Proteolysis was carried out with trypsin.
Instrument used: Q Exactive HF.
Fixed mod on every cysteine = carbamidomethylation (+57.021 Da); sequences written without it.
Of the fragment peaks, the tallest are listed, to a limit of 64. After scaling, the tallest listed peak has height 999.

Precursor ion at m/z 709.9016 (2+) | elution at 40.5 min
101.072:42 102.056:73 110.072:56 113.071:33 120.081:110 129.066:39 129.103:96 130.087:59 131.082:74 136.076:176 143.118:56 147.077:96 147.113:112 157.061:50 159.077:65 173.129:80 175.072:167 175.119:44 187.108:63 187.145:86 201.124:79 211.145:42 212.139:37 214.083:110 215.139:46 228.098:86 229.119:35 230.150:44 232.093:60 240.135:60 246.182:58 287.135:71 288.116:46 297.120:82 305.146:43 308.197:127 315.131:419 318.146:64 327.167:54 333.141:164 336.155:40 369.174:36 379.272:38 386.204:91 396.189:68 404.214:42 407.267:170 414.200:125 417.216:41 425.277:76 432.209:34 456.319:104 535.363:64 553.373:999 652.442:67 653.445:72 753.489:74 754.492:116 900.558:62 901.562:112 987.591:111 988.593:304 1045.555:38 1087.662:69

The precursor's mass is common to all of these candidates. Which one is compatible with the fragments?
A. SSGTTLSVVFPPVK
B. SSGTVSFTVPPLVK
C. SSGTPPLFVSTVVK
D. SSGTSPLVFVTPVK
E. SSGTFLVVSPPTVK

The peptide is SSGTVSFTVPPLVK (B). The counts of b and y ions that match are 5 for A, 12 for B, 5 for C, 5 for D and 5 for E.

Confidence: secure, 99%
Assignments:
| m/z | ion |
|---|---|
| 147.113 | y1 |
| 246.182 | y2 |
| 456.319 | y4 |
| 553.373 | y5 |
| 652.442 | y6 |
| 753.489 | y7 |
| 900.558 | y8 |
| 987.591 | y9 |
| 175.072 | b2 |
| 232.093 | b3 |
| 333.141 | b4 |
| 432.209 | b5 |
| 129.103 | y1-H2O |
| 130.087 | y1-NH3 |
| 157.061 | b2-H2O |
| 214.083 | b3-H2O |
| 315.131 | b4-H2O |
| 414.200 | b5-H2O |
| 147.077 | a2 |
| 305.146 | a4 |
| 404.214 | a5 |
| 131.082 | GT-CO internal |
| 159.077 | GT internal |
| 173.129 | TV-CO internal |
| 187.108 | VS internal |
| 201.124 | TV internal |
| 211.145 | PL internal |
| 308.197 | PPL internal |
| 318.146 | SFT-H2O internal |
| 336.155 | SFT internal |
| 407.267 | VPPL internal |
| 120.081 | immonium F |